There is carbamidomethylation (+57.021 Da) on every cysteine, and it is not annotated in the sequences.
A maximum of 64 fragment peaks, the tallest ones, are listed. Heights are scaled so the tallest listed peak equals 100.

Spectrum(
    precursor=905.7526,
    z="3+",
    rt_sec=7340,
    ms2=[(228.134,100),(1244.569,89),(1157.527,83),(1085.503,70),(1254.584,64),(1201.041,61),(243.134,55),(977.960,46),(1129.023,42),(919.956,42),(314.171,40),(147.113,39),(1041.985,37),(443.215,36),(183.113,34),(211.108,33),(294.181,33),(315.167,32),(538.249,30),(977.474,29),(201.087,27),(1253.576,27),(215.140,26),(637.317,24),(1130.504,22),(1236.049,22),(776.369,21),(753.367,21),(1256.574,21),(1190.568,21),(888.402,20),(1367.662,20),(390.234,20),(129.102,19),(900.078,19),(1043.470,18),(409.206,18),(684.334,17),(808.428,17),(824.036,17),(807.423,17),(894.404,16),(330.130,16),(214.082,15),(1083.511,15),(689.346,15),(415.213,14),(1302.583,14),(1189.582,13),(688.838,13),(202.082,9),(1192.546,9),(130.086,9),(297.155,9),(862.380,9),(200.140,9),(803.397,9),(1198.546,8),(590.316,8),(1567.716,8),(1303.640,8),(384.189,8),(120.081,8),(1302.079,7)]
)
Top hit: LNSSGSSEDSFVEIRMAEGEAEGSVK 0.99
Modifications: none
Chemical formula: C111H179N31O46S
Monoisotopic mass: 2714.2341 Da
Precursor mass error: +0.7 ppm
Explained intensity: 61%
Backbone bonds with an ion: 14 of 25
From protein: Optineurin (OPTN, Q96CV9)
Location: 168-193
Protein's organism: Homo sapiens
Measured neutral mass: 2714.236 Da
Peaks accounted for: imm(F) 120.08, y1-H2O 129.10, y1-NH3 130.09, y1 147.11, a2 200.14, internal-AE 201.09, internal-NS 202.08, b2-NH3 211.11, internal-EI-CO 215.14, b2 228.13, internal-EI 243.13, b3-H2O 297.16, b3 315.17, internal-EAE 330.13, b4-H2O 384.19, y4 390.23, y6 590.32, y13++ 688.84, y13++ 13C 689.35, y14++ 753.37, y8 776.37, y9-NH3 888.40, precursor-NH3+++ 900.08, y17++ 919.96, y18++ 977.47, y19++ 1041.99, y20++ 1085.50, y21++ 1129.02, y22++ 1157.53, y23-NH3++ 1192.55, y23++ 1201.04, y24-NH3++ 1236.05, y24++ 1244.57

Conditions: This sample is of Homo sapiens origin. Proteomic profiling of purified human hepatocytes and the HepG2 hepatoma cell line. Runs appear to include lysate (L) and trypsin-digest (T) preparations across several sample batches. Sample conditions: method: Q Exactive, LC-MS/MS. Enzymatic digestion was performed using trypsin. Fragmentation was done with HCD.